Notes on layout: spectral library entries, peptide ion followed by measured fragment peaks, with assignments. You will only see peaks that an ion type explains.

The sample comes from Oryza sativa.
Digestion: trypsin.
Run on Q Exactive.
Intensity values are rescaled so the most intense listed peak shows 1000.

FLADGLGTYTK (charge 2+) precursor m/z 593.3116
m=120.081;h=1000 <Imm-F>
m=129.103;h=74 <y1-H2O>
m=130.087;h=41 <y1-NH3>
m=136.075;h=161 <Imm-Y>
m=147.113;h=41 <y1>
m=185.129;h=57 <internal LA>
m=233.165;h=597 <a2>
m=261.160;h=248 <b2>
m=411.225;h=51 <y3>
m=512.267;h=59 <y4>
m=569.291;h=81 <y5>
m=739.395;h=148 <y7>
m=854.429;h=62 <y8>
m=925.463;h=237 <y9>
Reliability: very strong

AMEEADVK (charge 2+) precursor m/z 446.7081
m=102.056;h=71 <Imm-E>
m=104.053;h=200 <Imm-M>
m=129.102;h=265 <y1-H2O>
m=130.087;h=169 <y1-NH3>
m=147.113;h=316 <y1>
m=175.090;h=1000 <a2>
m=203.085;h=275 <b2>
m=228.171;h=57 <y2-H2O>
m=246.181;h=598 <y2>
m=316.114;h=82 <internal EAD>
m=361.208;h=88 <y3>
m=432.246;h=140 <y4>
m=543.275;h=43 <y5-H2O>
m=561.288;h=151 <y5>
m=672.322;h=112 <y6-H2O>
m=690.331;h=507 <y6>
m=821.374;h=74 <y7>
Reliability: very strong